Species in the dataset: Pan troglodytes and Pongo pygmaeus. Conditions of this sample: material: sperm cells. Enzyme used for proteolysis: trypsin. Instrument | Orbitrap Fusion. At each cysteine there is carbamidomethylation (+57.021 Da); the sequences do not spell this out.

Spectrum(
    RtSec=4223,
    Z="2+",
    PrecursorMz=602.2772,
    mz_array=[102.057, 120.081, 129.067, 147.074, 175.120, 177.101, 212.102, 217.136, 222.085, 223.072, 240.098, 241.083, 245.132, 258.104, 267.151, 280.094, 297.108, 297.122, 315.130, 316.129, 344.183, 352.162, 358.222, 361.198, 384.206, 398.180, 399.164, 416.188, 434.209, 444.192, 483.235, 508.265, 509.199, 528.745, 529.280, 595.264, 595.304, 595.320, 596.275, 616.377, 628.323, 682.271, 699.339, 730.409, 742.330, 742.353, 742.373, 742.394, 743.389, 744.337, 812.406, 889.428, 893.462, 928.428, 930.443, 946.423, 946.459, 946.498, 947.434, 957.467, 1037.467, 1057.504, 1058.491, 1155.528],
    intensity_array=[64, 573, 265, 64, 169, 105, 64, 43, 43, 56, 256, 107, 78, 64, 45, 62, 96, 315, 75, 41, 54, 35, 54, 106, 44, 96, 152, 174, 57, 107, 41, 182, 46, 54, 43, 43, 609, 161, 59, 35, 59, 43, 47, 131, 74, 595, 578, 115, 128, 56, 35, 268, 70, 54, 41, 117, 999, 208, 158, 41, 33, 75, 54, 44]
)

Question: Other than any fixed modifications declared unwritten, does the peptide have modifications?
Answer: Modifications to report: none.

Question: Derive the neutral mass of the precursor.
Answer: 1202.540 Da, from (m/z − 1.00728) × 2.

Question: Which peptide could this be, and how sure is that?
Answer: EQGFFSFWR (99%)

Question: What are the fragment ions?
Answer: 946.459 (y7), 595.304 (y4), 742.373 (y5), 120.081 (immonium F), 297.122 (b3-H2O), 889.428 (y6), 240.098 (b2-H2O), 508.265 (y3), 175.120 (y1), 241.083 (b2-NH3), 444.192 (b4-H2O), 361.198 (y2), 315.130 (b3), 1057.504 (y8-NH3), 102.057 (a1), 258.104 (b2)

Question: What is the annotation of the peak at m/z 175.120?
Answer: The peak at m/z 175.120 is assigned to y1, which represents the last residue (R), charge 1+.

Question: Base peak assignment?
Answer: The annotation at m/z 946.459 is y7, which stands for the last 7 residues (GFFSFWR), charge 1+.

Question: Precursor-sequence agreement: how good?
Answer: m/z (calc) = 602.2827; error = -9.2 ppm.

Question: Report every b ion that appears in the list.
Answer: b2 and b3.